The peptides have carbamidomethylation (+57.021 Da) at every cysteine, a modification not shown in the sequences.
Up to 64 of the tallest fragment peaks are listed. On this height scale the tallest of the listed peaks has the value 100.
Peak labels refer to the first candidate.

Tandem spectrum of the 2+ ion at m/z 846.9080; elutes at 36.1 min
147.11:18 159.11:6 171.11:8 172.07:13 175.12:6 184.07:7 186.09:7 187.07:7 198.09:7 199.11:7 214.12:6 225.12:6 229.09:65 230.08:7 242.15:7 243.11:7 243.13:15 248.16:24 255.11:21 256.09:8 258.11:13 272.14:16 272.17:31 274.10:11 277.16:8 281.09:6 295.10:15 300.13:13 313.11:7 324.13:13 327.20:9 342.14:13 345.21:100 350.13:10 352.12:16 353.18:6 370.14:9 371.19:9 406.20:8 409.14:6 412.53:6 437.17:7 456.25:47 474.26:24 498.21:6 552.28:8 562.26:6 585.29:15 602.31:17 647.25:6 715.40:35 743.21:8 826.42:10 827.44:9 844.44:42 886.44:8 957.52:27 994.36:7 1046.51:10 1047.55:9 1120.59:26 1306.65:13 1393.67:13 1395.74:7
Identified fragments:
ion	m/z
y(1) +K	147.11
y(2) +T	248.16
y(3) +P	345.21
y(4) +E	474.26
y(5) +Q	602.31
y(6) +L	715.40
y(7) +E	844.44
y(8) +L	957.52
y(9) +Y	1120.59
y(11) +GE	1306.65
y(12) +S	1393.67
b(3) +GGN	229.09
b(4) +A	300.13
y(3)-H2O	327.20
y(4)-H2O	456.25
y(5)-NH3	585.29
y(7)-H2O	826.42
b(5)-NH3	370.14
a(4)	272.14
int(PT-CO)	171.11
int(GN)	172.07
int(NA)	186.09
int(GE)	187.07
int(PT)	199.11
int(LE-H2O)	225.12
int(LQ)	242.15
int(GNA)	243.11
int(LE)	243.13
int(SGE-H2O)	256.09
int(QE)	258.11
int(SGE)	274.10
int(YL)	277.16
int(GEY)	350.13
int(ELQ-H2O)	353.18
int(ELQ)	371.19
int(EYL)	406.20
int(SGEY)	437.17
Candidate: GGNASGEYLELQEPTK
Conf.: almost certain
PTMs: none
Monoisotopic mass: 1691.8002 Da
Precursor mass error: +0.7 ppm
Explained intensity: 73%
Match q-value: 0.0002
Observed mass: 1691.801 Da
Peptide ends: one end was not made by the enzyme
Residues the ladder does not order: G1-N3, G6-E7

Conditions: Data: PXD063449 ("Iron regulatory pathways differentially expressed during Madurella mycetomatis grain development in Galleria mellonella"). Species sampled: Madurella mycetomatis. Sample details: strain: MM55; material: mycelia; treatment: iron limitation; time: 7 days; medium: iron-deplete yeast nitrogen base with glucose and glutamine, pH 6.5; extract: SDS lysate, FASP tryptic digest. Cleaved with trypsin. MS2 spectra: HCD, acquired on Q Exactive.